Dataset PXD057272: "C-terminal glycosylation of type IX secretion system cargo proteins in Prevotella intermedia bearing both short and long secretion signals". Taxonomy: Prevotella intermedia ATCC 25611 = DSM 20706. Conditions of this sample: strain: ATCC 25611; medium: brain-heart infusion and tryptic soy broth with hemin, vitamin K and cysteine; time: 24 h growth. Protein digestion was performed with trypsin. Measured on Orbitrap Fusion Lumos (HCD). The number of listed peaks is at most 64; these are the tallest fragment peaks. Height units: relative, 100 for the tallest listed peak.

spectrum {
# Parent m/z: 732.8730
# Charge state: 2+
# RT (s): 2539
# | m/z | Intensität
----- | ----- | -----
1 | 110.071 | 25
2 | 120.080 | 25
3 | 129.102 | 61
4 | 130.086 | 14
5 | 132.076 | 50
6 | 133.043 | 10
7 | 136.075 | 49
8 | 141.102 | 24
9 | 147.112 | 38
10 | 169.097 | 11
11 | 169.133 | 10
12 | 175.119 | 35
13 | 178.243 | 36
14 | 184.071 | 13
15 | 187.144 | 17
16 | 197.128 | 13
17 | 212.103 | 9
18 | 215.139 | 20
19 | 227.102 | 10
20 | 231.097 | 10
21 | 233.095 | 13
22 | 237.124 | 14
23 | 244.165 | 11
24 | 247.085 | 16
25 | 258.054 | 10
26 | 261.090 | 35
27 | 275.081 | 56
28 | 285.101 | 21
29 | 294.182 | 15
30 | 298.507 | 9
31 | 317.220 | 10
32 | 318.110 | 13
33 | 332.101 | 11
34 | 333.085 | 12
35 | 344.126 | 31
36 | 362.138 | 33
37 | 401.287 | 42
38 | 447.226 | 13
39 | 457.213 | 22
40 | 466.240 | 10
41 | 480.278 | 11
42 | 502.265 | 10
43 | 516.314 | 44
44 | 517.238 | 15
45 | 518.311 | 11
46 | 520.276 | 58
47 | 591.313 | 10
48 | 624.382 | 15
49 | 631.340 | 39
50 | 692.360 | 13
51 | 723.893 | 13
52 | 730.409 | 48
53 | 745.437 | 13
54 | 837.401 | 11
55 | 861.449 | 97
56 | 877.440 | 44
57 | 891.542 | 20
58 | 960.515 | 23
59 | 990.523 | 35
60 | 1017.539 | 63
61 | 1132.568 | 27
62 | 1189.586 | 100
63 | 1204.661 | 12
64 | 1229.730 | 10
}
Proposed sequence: METIINATAPEFK (prob. 99%)
Mods: none
Calculated mass: 1463.7330 Da
Mass error: -1.1 ppm
Explained intensity: 29%
Backbone bonds with an ion: 9 of 12
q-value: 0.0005
Protein: Alkyl hydroperoxide reductase C (ahpC, A0A0H5B3W0)
Neutral mass: 1463.731 Da
Stretches of unproven order: M1-E2, N6-A7, P10-E11
Labelled peaks: y(1)-18 = 129.102, y(4) = 520.276, y(8) = 877.440, y(1) = 147.112, b(2) = 261.090, y(9) = 990.523, b(3) = 362.138, b(3)-18 = 344.126, Imm-F = 120.080, b(4)-18 = 457.213, y(2) = 294.182, y(1)-17 = 130.086, y(6) = 692.360, a(2) = 233.095, y(11) = 1204.661, y(5) = 591.313, y(4)-18 = 502.265
Probably co-isolated: NC(cam)GDGVMVDDIIR (2+, m/z 732.33): y(1) = 175.119, b(2) = 275.081, b(3) = 332.101, y(3) = 401.287, y(4) = 516.314, y(5) = 631.340, y(6) = 730.409, y(7) = 861.449, y(8) = 960.515, y(9) = 1017.539, y(10) = 1132.568, y(11) = 1189.586